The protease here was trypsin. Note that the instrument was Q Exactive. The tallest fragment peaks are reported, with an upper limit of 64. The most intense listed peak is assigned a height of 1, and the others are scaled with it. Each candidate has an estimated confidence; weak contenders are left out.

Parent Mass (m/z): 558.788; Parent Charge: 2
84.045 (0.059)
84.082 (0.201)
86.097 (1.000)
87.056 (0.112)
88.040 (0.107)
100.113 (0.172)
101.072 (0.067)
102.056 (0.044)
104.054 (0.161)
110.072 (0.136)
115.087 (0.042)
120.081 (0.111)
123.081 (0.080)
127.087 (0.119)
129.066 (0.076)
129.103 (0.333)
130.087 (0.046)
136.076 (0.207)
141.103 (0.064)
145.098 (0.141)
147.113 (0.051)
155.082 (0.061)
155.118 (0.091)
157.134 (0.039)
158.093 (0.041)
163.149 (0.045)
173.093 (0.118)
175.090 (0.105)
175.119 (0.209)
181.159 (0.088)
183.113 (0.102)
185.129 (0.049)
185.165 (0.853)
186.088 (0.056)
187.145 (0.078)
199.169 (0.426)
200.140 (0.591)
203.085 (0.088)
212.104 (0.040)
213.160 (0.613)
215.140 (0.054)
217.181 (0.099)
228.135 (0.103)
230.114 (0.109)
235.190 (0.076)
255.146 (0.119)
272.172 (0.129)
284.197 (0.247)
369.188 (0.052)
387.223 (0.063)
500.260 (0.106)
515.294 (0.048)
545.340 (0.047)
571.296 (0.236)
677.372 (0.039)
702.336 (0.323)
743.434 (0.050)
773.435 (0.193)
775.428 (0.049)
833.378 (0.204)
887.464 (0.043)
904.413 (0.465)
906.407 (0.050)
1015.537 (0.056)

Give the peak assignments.
86.097 imm L/I; 87.056 imm N; 104.054 imm M; 157.134 internal-LA-CO; 158.093 y1-NH3; 175.090 internal-AM-CO; 175.119 y1; 185.129 internal-LA; 185.165 a2; 186.088 internal-AN; 203.085 internal-AM; 212.104 internal-NP; 213.160 b2; 255.146 y2-NH3; 272.172 y2; 284.197 b3; 369.188 y3-NH3; 500.260 y4; 571.296 y5; 702.336 y6; 833.378 y7; 904.413 y8

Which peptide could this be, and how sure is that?
1. VLAMMANNPR (99%)

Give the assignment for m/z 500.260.
The ion at m/z 500.260 is y4, corresponding to the last 4 residues (NNPR), charge 1+.

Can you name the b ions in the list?
b2 and b3.

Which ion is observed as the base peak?
For m/z 86.097, the assignment is imm L/I: the immonium ion of leucine or isoleucine.